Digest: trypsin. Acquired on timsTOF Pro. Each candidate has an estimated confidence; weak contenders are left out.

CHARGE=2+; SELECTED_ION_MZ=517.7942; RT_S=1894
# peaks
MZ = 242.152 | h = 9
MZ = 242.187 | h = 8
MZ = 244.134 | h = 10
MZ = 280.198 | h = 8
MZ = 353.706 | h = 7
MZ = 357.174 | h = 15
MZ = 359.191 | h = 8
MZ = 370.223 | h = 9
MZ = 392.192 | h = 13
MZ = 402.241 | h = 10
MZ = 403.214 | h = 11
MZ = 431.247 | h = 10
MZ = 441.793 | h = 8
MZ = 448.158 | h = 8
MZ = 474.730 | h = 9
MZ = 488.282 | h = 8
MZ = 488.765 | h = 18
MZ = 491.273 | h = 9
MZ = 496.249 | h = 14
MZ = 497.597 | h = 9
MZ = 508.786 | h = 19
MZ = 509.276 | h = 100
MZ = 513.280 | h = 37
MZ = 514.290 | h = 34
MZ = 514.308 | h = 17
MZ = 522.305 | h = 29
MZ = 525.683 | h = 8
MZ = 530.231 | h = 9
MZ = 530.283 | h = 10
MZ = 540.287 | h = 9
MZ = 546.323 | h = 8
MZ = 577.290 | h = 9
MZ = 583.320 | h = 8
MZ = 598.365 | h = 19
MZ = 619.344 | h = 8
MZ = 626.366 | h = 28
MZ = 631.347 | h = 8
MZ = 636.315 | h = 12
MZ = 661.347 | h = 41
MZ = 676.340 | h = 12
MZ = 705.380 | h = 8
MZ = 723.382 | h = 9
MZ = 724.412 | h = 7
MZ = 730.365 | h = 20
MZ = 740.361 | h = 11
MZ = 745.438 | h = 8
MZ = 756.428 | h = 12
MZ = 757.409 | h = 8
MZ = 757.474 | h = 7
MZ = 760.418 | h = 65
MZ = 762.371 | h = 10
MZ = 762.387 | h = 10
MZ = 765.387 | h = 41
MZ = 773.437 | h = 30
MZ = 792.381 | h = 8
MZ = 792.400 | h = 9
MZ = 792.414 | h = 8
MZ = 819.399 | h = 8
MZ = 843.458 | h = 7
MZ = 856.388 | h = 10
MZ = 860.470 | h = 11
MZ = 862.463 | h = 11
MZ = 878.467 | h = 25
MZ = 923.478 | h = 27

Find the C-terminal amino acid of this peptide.
Arginine, i.e. R.

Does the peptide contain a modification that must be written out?
Negative.

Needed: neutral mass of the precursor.
M = (m/z − 1.00728) × 2 = 1033.574 Da.

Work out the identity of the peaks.
  522.305 y(4)
  765.387 y(6) +NE
  878.467 y(7) +I
  513.280 b(4)
  626.366 b(5) +L
  773.437 b(6) +F
  860.470 b(7) +S
  392.192 y(3)-NH3
  496.249 b(4)-NH3
  745.438 a(6)
  508.786 prec-H2O(2+)
  509.276 prec-NH3(2+)

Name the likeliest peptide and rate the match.
1. RINELFSR | 0.99